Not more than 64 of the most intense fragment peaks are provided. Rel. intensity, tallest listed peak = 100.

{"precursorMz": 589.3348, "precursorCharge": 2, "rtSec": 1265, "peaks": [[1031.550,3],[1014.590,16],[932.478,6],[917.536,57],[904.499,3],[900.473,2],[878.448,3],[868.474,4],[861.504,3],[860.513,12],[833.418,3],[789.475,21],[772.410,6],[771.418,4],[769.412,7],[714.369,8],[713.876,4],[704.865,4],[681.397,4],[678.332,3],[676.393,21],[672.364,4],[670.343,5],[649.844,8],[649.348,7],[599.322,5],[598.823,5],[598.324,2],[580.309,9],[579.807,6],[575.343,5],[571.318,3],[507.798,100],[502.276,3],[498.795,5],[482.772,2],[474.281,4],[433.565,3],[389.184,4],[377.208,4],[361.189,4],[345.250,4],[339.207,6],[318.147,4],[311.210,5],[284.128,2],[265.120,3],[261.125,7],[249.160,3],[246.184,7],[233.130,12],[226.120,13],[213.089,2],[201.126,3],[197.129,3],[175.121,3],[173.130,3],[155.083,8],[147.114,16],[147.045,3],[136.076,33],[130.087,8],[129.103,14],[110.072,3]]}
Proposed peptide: YPGALTTEVVK
Estimated confidence: 90%
Also possible: n/a
Modified residues: none
Formula: C54H88N12O17
Theoretical neutral mass: 1176.6390 Da
Mass error: +13.6 ppm
Bond coverage: 9 of 10
Source protein: Threonine ammonia-lyase (C3Y92_17470, A0A4P6HPA5)
Residues: 233-243
Stretches of unproven order: T7-E8
Interpreted peaks:
129.103: y(1)-H2O
130.087: y(1)-NH3
136.076: Y immonium
147.114: y(1)
155.083: internal PG
226.120: internal PGA
233.130: a(2)
246.184: y(2)
261.125: b(2)
318.147: b(3)
339.207: internal PGAL
345.250: y(3)
361.189: a(4)
389.184: b(4)
498.795: y(10)-H2O^2
507.798: y(10)^2
575.343: y(5)
676.393: y(6)
789.475: y(7)
833.418: b(8)
860.513: y(8)
917.536: y(9)
932.478: b(9)
1014.590: y(10)
1031.550: b(10)

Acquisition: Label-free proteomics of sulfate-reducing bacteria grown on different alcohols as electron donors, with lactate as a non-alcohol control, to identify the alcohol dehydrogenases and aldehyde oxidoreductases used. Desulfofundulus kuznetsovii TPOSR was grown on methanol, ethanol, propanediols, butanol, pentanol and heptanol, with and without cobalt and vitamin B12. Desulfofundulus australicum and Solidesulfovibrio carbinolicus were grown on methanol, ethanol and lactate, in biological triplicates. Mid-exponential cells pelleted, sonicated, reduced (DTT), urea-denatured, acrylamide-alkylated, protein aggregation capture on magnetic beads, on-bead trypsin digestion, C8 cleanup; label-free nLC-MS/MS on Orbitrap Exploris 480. The sample: material: cells; genotype: wild type; treatment: electron donor: ethanol; dose: 20 mM; medium: sulfate basal medium with cobalt and vitamin B12; time: mid-exponential phase. The sample was digested using trypsin. Which instrument and fragmentation? Orbitrap Exploris 480 and HCD.